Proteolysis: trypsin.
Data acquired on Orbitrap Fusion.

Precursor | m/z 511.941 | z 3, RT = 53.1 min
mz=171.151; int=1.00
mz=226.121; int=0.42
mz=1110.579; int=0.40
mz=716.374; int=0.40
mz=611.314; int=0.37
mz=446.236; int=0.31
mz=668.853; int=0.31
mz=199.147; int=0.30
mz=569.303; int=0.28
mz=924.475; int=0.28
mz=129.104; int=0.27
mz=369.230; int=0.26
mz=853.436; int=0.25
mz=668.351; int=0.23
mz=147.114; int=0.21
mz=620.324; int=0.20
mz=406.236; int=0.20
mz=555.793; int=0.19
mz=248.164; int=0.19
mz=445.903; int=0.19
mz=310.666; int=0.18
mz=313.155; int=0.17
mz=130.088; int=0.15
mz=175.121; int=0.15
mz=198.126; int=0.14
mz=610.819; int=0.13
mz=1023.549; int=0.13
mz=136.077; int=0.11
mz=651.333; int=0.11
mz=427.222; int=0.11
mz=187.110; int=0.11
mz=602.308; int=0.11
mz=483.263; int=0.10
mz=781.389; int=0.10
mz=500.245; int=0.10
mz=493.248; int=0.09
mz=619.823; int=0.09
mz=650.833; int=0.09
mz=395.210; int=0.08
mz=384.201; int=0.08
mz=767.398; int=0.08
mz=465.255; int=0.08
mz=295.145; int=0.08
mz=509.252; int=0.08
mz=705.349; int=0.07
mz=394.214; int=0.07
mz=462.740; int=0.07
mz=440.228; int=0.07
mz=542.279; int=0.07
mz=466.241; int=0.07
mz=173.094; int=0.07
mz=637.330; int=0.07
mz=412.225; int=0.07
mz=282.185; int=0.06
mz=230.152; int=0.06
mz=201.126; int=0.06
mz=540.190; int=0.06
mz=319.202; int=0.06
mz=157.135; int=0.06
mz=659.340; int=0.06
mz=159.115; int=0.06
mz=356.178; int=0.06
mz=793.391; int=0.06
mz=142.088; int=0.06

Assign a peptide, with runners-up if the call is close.
VVPQSVAHFYSATK
Certainty: 99%

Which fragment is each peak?
y1-H2O 129.104, y1-NH3 130.088, imm(Y) 136.077, y1 147.114, internal SV-CO 159.115, a2 171.151, internal AT 173.094, internal SV 187.110, internal PQ-CO 198.126, b2 199.147, internal PQ 226.121, y2-H2O 230.152, y2 248.164, internal PQS-H2O 295.145, internal PQS 313.155, y3 319.202, internal AHF 356.178, internal SVAH 395.210, y4 406.236, internal VPQS 412.225, y7 2+ 427.222, y12 3+ 445.903, y8 2+ 462.740, internal PQSVA 483.263, y10 2+ 555.793, y5 569.303, y11-H2O 2+ 610.819, y11-NH3 2+ 611.314, y11 2+ 619.823, internal PQSVAH 620.324, y12-H2O 2+ 659.340, y12 2+ 668.351, y12 2+ iso1 668.853, y6 716.374, y7 853.436, y8 924.475, y9 1023.549, y10 1110.579